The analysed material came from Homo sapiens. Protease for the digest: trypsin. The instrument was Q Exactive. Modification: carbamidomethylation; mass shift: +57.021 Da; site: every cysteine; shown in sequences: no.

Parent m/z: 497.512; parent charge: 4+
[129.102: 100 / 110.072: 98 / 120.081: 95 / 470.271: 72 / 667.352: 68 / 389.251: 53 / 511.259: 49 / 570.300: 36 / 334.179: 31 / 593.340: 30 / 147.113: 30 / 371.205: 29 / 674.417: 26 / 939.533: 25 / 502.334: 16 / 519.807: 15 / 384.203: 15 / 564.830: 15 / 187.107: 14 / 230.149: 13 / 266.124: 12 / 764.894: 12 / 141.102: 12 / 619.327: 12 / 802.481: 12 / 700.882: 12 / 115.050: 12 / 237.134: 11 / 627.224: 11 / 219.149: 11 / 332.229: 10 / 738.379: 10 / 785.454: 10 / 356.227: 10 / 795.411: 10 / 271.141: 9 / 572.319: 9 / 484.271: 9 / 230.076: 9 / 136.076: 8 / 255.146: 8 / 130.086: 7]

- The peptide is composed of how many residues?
  Peptide length = 16 residues.

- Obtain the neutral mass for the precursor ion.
  The value is 1986.019 Da, the product of (m/z − 1.00728) and 4.

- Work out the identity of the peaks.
  147.113: y_1 +K | 389.251: y_2 +K(gg) | 502.334: y_3 +I | 674.417: y_5 +TA | 802.481: y_6 +Q | 939.533: y_7 +H | 470.271: y_7++ | 519.807: y_8++ +V | 593.340: y_9++ +F | 230.076: b_2 +ND | 129.102: y_1-H2O | 130.086: y_1-NH3 | 785.454: y_6-NH3 | 230.149: internal TK | 237.134: internal VH | 266.124: internal HQ | 356.227: internal IK(gg) | 384.203: internal FVH | 110.072: Imm-H | 120.081: Imm-F

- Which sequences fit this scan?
  NDTKEDVFVHQTAIK(gg)K
Estimated confidence: very strong, 99%
Other candidates: none close